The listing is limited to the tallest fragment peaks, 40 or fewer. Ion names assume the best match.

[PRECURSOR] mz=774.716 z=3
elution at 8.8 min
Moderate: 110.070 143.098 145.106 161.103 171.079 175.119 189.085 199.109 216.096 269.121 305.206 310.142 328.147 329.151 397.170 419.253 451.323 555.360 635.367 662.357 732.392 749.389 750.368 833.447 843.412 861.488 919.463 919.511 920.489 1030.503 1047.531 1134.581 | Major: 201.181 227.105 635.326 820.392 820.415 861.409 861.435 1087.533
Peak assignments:
175.119 → y1
662.357 → y6
749.389 → y7
820.415 → y8
1047.531 → y10
1134.581 → y11
419.253 → b1
635.326 → b3
732.392 → b4
861.435 → b5
1087.533 → b7
1030.503 → y10-NH3
843.412 → b5-H2O
199.109 → int. PE-CO
227.105 → int. PE
Hits:
  [+304.2054]-NTDPEPETSQVASSTAVER, almost certain, 99%
Modified residues: an iTRAQ 8-plex tag on the N-terminus
Molecular formula: C88[13C]7H156N27[15N]O39
From protein: HECT-type E3 ubiquitin transferase (Ahy_A03g010371, A0A445DLX6)
Position in protein: 916-934
Neutral mass: 2321.126 Da
Order not fixed by the main ion series: T2-D3, P6-E7, Q10-V11, S14-E18

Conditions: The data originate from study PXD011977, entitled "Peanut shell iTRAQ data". Organism: Arachis hypogaea. Sample details: run type: fraction series; material: shell; extract: high-pH reversed-phase peptide fraction; itraq channels: mixed treatment conditions. The peptides come from proteins digested with trypsin. Measurements were performed with TripleTOF 5600 as the instrument.